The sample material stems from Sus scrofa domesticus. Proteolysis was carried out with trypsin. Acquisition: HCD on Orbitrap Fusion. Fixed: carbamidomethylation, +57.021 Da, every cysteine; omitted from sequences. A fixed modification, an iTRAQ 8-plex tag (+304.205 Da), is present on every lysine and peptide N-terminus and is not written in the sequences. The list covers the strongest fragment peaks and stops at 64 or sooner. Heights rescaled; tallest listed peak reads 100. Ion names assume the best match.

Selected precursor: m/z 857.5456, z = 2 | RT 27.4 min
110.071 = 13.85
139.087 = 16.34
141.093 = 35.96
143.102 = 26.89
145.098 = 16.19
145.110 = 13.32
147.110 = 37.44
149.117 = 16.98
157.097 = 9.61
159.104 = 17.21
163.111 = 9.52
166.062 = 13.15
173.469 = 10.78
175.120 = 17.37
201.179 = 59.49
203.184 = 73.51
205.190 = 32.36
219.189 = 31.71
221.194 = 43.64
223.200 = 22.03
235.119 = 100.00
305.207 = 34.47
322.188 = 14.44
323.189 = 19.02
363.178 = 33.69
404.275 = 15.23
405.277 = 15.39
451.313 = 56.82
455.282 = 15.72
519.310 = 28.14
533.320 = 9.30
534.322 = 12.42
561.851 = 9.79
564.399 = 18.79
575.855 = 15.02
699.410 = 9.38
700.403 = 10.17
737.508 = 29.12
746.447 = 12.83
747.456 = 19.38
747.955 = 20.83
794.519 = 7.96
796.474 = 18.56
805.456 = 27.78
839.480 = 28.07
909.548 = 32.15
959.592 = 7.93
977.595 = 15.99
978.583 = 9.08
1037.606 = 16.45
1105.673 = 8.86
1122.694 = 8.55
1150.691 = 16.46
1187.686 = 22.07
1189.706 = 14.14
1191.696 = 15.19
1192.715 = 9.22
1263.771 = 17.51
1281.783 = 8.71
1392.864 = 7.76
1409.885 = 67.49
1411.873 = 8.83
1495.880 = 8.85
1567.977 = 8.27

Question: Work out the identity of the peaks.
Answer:
y1: 451.31
y2: 564.40
y6: 977.60
b1: 737.51
b2: 794.52
b3: 909.55
b4: 1037.61
b4^2+: 519.31
b5: 1150.69
b5^2+: 575.86
b6: 1263.77
y6-18: 959.59
a5: 1122.69
whole tag: 305.21

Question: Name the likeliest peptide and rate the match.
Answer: KGDQILK, probability 98%

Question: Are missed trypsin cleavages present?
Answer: Cleavage did not occur after K1; the total is 1.